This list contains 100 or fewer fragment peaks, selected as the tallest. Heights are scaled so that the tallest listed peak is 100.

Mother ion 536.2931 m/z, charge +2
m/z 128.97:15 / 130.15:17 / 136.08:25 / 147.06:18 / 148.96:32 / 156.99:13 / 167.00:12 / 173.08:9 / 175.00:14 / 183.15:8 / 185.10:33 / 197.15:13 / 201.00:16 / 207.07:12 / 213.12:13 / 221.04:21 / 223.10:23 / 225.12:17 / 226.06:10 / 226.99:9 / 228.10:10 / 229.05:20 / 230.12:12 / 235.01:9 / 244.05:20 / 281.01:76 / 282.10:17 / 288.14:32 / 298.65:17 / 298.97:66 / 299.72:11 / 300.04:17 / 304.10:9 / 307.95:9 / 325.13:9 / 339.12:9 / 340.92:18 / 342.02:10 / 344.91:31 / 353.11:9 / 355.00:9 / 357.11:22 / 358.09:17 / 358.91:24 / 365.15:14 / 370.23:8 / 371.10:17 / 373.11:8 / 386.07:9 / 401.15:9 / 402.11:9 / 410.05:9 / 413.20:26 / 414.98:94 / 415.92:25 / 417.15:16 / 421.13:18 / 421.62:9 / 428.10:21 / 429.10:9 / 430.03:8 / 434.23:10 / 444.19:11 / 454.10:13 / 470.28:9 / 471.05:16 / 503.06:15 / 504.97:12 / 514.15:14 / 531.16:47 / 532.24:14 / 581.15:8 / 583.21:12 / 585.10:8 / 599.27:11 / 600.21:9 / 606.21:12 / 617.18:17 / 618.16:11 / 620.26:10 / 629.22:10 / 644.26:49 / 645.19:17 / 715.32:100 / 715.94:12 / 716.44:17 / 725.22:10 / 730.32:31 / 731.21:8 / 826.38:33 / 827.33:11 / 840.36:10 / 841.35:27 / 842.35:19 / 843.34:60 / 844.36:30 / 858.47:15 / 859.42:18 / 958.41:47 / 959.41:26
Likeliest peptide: IDQALNELR, 0.99
Share of listed intensity explained: 32%; Backbone bonds with an ion: 8 of 8; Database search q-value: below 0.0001; Protein: Uncharacterized protein (Tery_2381, Q112H3); Residues the ladder does not order: none
Assigned peaks:
* 175.00 = y1
* 288.14 = y2
* 417.15 = y3
* 531.16 = y4
* 644.26 = y5
* 715.32 = y6
* 843.34 = y7
* 958.41 = y8
* 229.05 = b2
* 357.11 = b3
* 428.10 = b4
* 156.99 = y1-H2O
* 514.15 = y4-NH3
* 826.38 = y7-NH3
* 339.12 = b3-H2O
* 201.00 = a2
* 532.24 = y4 M+1
* 645.19 = y5 M+1
* 827.33 = y7-NH3 M+1
* 844.36 = y7 M+1
* 959.41 = y8 M+1

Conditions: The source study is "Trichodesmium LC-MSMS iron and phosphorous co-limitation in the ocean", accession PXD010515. The sample originates from Trichodesmium erythraeum IMS101. The sample: strain: IMS101. The sample was digested using trypsin. Spectrometer: Orbitrap Fusion. Fragments were measured at unit resolution, so match them within 0.5 m/z.